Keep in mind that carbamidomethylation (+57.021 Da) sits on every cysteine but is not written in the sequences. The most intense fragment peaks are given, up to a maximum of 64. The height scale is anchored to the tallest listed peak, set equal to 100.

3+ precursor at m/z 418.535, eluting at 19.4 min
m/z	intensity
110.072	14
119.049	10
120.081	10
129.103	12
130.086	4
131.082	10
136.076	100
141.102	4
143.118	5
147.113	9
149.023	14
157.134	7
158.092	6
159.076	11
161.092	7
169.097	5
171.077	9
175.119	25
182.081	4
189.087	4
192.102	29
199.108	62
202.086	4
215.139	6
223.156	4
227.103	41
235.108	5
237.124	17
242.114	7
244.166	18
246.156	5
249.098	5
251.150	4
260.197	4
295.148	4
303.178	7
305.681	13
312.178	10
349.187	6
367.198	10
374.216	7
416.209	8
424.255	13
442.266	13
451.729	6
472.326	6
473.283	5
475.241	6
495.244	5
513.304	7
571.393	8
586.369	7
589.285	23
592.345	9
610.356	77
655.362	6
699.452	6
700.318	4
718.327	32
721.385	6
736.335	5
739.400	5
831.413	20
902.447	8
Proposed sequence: YTSALENYHR, very high, 99%
Mods: none
Matched intensity: 35%
Bond coverage: 8 of 9
Species: Mycobacterium tuberculosis
Precursor neutral mass: 1252.583 Da
Residues whose order the peaks leave open: Y1-T2
What each peak is:
imm(H) 110.072
imm(Y) 136.076
y1-NH3 158.092
y1 175.119
a2 237.124
y4²⁺ 295.148
y2 312.178
y6²⁺ 416.209
y7²⁺ 451.729
y3 475.241
y8²⁺ 495.244
y4 589.285
y5-H2O 700.318
y5 718.327
y6 831.413
y7 902.447

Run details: Species in the dataset: Homo sapiens and Mycobacterium tuberculosis H37Rv. The sample: material: exhaled breath condensate; extract: total protein, trypsin digest. The proteins had been digested by trypsin. Analysis was carried out on Q Exactive HF-X.